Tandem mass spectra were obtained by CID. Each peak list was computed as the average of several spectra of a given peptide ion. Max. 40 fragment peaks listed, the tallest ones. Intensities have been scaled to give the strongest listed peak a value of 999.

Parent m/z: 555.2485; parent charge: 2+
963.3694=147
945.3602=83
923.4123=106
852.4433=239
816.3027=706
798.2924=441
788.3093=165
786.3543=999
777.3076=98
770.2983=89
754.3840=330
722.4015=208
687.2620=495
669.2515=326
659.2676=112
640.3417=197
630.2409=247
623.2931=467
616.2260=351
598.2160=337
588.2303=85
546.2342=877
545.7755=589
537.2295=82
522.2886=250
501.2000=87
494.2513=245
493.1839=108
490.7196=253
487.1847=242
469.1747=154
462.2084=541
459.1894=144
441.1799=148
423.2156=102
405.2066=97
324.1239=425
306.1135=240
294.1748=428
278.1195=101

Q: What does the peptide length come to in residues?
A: Peptide length = 9 residues.

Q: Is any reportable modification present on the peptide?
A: Negative.

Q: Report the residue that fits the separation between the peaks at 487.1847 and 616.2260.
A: They sit 129.0413 apart, and that matches glutamate (E) (residue mass 129.0426).

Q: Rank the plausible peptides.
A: EGHYEAEFK (prob. 99%)

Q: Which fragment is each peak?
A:
294.1748 y2
423.2156 y3
494.2513 y4
623.2931 y5
786.3543 y6
923.4123 y7
462.2084 y7^2
490.7196 y8^2
324.1239 b3
487.1847 b4
616.2260 b5
687.2620 b6
816.3027 b7
963.3694 b8
405.2066 y3-18
306.1135 b3-18
469.1747 b4-18
598.2160 b5-18
669.2515 b6-18
798.2924 b7-18
945.3602 b8-18
459.1894 a4
588.2303 a5
659.2676 a6
788.3093 a7
546.2342 prec-18^2
493.1839 int. YEAE
501.2000 int. HYEA

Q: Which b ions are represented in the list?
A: b3, b4, b5, b6, b7 and b8.

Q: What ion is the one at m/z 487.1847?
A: m/z 487.1847 is due to b4, that is, the first 4 residues (EGHY), charge 1+.